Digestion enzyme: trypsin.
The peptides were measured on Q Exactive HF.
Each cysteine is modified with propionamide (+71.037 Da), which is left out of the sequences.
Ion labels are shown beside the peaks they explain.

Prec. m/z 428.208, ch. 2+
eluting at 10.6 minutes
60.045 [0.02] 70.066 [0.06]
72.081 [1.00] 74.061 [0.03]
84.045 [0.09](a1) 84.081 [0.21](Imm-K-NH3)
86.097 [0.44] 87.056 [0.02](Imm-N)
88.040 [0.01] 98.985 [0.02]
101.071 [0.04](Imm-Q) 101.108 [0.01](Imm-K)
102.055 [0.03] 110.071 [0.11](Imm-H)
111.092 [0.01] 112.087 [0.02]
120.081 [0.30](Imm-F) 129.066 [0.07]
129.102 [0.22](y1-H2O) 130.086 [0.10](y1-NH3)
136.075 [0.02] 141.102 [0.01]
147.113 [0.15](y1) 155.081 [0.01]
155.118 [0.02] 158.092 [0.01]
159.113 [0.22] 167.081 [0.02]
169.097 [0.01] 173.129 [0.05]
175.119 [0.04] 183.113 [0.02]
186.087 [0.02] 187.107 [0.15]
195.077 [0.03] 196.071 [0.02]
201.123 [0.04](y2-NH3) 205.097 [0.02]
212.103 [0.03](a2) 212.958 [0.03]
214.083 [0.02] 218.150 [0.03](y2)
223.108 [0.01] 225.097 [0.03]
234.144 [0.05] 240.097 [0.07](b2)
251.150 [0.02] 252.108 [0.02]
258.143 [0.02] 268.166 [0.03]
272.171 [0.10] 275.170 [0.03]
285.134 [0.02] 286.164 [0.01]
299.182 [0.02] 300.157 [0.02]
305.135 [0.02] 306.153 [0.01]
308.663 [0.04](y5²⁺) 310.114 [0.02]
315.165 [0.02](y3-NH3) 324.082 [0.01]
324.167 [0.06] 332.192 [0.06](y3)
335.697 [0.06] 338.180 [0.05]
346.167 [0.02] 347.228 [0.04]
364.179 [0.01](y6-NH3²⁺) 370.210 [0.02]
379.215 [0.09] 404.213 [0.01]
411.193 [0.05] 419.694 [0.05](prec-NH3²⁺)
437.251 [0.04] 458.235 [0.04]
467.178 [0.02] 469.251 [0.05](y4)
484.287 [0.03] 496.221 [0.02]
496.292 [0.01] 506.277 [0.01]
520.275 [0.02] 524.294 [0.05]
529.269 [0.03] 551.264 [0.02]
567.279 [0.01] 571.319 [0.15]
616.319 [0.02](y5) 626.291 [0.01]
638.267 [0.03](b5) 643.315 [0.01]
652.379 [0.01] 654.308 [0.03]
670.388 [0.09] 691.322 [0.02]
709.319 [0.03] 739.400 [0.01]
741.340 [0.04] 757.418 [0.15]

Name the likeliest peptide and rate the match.
[Gln->pyro-Glu]-QQFHNAK
Reliability: confident

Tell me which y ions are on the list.
y1, y2, y3, y4 and y5.

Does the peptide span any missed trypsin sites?
None present.

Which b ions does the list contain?
b2 and b5.